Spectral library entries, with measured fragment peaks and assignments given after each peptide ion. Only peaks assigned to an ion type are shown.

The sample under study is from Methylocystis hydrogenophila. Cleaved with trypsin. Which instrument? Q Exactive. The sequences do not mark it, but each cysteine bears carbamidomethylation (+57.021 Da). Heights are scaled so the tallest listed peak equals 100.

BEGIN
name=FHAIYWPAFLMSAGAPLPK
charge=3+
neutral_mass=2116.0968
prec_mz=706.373
mass/charge, Abund, Annotation
147.113, 16, y1
159.092, 32, imm. W
169.097, 13, int. PA
183.149, 6, int. PL-CO
211.144, 13, int. PL
226.154, 13, y2-H2O
233.165, 19, int. FL-CO
244.166, 81, y2
261.160, 22, int. FL
285.134, 16, b2
356.173, 19, b3
409.703, 8, b6²⁺
454.303, 60, y4
458.230, 27, b7²⁺
469.258, 18, b4
493.745, 23, b8²⁺
525.341, 7, y5
567.282, 17, b9²⁺
582.362, 58, y6
632.316, 37, b5
653.401, 39, y7
740.431, 100, y8
790.404, 17, a6
818.398, 91, b6
871.469, 67, y9
915.458, 6, b7
984.557, 24, y10
986.486, 63, b8
1131.620, 19, y11
1133.560, 38, b9
1246.644, 14, b10
END
Confidence: very high, 99%

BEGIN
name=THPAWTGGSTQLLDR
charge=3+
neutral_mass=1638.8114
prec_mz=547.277
mass/charge, Abund, Annotation
141.102, 8, int. PA-CO
159.077, 5, int. TG
159.092, 30, imm. W
169.097, 16, int. PA
171.077, 6, int. ST-H2O
175.119, 55, y1
189.087, 5, int. ST
211.119, 9, a2
212.102, 7, int. TQ-H2O
221.103, 6, b2-H2O
230.113, 14, int. TQ
239.114, 98, b2
273.119, 7, y2-NH3
290.146, 28, y2
313.684, 14, y5-H2O²⁺
355.176, 15, int. PAW
364.701, 5, y6-NH3²⁺
367.173, 8, b7-H2O²⁺
403.230, 76, y3
404.691, 6, b8²⁺
407.204, 17, b4
456.224, 11, int. PAWT
489.726, 6, b10-H2O²⁺
516.314, 100, y4
565.285, 10, a5
570.268, 7, int. PAWTGG
593.282, 22, b5
626.362, 10, y5-H2O
627.348, 23, y5-NH3
644.373, 68, y5
676.320, 9, b6-H2O
694.332, 10, b6
745.419, 33, y6
751.352, 9, b7
808.371, 24, b8
832.455, 15, y7
877.394, 15, b9-H2O
889.473, 18, y8
895.399, 11, b9
928.482, 8, y9-H2O
946.495, 28, y9
978.441, 6, b10-H2O
1047.539, 5, y10
1124.516, 6, b11
END
Confidence: very high, 99%

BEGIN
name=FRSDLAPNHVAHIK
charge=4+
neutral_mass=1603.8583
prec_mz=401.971
mass/charge, Abund, Annotation
120.081, 9, imm. F
129.102, 16, y1-H2O
130.086, 10, y1-NH3
143.118, 6, int. VA-CO
147.113, 16, y1
171.113, 3, int. VA
212.103, 6, int. PN
253.622, 6, b4²⁺
260.197, 8, y2
287.151, 5, b2-NH3
305.844, 5, y8³⁺
308.171, 3, int. HVA
310.164, 4, b5²⁺
352.714, 6, y6²⁺
397.255, 3, y3
409.735, 9, y7²⁺
448.230, 3, int. PNHV
449.749, 8, y8-NH3²⁺
458.262, 26, y8²⁺
468.292, 7, y4
493.778, 6, y9²⁺
506.236, 63, b4
567.361, 10, y5
591.323, 3, a5
619.322, 100, b5
690.356, 5, b6
704.419, 11, y6
818.471, 4, y7
END
Confidence: very high, 99%

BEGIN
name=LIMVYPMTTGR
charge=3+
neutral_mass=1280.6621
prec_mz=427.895
mass/charge, Abund, Annotation
104.053, 13, imm. M
136.076, 58, imm. Y
175.119, 19, y1
199.181, 100, a2
203.121, 57, int. MV-CO
217.137, 11, int. IM-CO
227.176, 31, b2
231.116, 41, int. MV
245.132, 12, int. IM
322.663, 72, y6-H2O²⁺
358.216, 7, b3
394.180, 5, int. MVY
404.194, 19, y7-H2O²⁺
416.225, 7, y4-H2O
434.236, 9, y4
547.265, 27, y5-H2O
644.318, 90, y6-H2O
662.329, 12, y6
807.381, 25, y7-H2O
906.447, 6, y8-H2O
END
Confidence: very high, 98%

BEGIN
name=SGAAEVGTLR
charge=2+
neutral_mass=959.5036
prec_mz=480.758
mass/charge, Abund, Annotation
72.081, 26, imm. V
86.097, 56, imm. L/I
102.055, 13, imm. E
115.087, 12, int. AA-CO
117.066, 14, a2
129.066, 7, int. GA
131.081, 10, int. GT-CO
143.082, 17, int. AA
145.061, 81, b2
159.077, 12, int. GT
173.092, 8, int. AE-CO
175.119, 31, y1
198.088, 7, b3-H2O
201.087, 24, int. AE
201.124, 8, int. EV-CO
216.098, 100, b3
229.118, 8, int. EV
259.140, 10, a4
272.124, 12, int. AAE
287.134, 19, b4
300.156, 14, int. AEV
389.249, 8, y3
398.165, 8, b5-H2O
416.178, 16, b5
446.272, 87, y4
471.752, 9, precursor-H2O²⁺
545.341, 92, y5
656.375, 8, y6-H2O
674.383, 81, y6
745.420, 80, y7
816.455, 15, y8
END
Confidence: very high, 99%